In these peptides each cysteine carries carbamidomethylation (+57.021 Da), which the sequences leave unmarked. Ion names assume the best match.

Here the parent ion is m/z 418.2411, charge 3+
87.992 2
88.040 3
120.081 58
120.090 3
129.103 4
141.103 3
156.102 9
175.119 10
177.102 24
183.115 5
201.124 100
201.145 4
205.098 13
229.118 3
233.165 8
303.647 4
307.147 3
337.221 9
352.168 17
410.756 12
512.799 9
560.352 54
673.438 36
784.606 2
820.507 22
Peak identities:
- y1 +R, 175.119
- y5, 560.352
- y6 +L, 673.438
- y6^2, 337.221
- y7 +F, 820.507
- y7^2, 410.756
- y9^2 +GF, 512.799
- b2 +DI, 229.118
- a1, 88.040
- a2, 201.124
- internal-GF-CO, 177.102
- internal-GF, 205.098
- internal-GFF, 352.168
- imm(F), 120.081
Likeliest peptide: DIGFFLGSLKR - almost certain
Chemical formula: C59H93N15O15
Share of listed intensity explained: 89%
Bonds covered: 5 of 10
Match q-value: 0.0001
Neutral mass: 1251.701 Da
Order not shown by the fragments: D1-I2, G3-F4, G7-K10

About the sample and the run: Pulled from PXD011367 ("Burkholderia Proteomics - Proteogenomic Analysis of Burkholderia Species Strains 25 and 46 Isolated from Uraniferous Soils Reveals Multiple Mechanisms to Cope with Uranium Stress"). Sample from Burkholderia sp. H5.7(2011). Proteins were proteolysed with trypsin. The instrument in this experiment was Q Exactive.